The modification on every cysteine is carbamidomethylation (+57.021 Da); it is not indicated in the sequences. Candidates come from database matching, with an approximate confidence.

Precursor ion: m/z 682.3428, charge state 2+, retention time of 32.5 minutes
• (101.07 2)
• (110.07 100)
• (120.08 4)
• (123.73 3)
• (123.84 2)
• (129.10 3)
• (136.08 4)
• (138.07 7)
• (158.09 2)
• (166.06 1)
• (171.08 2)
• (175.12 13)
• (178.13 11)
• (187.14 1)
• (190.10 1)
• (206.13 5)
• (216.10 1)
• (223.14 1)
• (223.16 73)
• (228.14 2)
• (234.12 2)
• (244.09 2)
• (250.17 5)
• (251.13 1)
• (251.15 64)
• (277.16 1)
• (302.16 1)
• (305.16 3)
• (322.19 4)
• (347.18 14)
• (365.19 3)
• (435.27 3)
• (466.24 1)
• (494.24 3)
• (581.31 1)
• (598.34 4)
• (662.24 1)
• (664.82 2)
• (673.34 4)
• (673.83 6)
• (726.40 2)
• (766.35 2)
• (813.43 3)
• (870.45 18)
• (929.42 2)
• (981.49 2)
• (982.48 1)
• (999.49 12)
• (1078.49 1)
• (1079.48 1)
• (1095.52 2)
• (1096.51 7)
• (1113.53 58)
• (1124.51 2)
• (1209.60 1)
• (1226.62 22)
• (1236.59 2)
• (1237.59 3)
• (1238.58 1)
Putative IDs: {"HLNEGSQYLFR": 0.99}
Molecular formula: C61H90N18O18 | Theoretical neutral mass: 1362.6680 Da | Bonds covered: 10 of 10 | Neutral mass: 1362.671 Da | Residues the ladder does not order: none
Peaks accounted for: {"175.12": "y1+", "322.19": "y2+", "435.27": "y3+", "598.34": "y4+", "726.40": "y5+", "813.43": "y6+", "870.45": "y7+", "999.49": "y8+", "1113.53": "y9+", "1226.62": "y10+", "251.15": "b2+", "365.19": "b3+", "494.24": "b4+", "766.35": "b7+", "929.42": "b8+", "158.09": "y1-NH3+", "305.16": "y2-NH3+", "581.31": "y4-NH3+", "981.49": "y8-H2O+", "1095.52": "y9-H2O+", "1096.51": "y9-NH3+", "347.18": "b3-H2O+", "223.16": "a2+", "466.24": "a4+", "673.34": "precursor-H2O++", "673.83": "precursor-NH3++", "216.10": "int. SQ", "228.14": "int. LN", "244.09": "int. NE", "277.16": "int. YL", "101.07": "imm. Q", "110.07": "imm. H", "120.08": "imm. F", "136.08": "imm. Y"}

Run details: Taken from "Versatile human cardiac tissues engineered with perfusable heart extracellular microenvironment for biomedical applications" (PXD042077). The origin of the sample is Sus scrofa domesticus. Recorded for this sample: material: decellularized heart extracellular matrix hydrogel. The proteins underwent trypsin digestion. Spectra were recorded on Q Exactive HF using HCD fragmentation.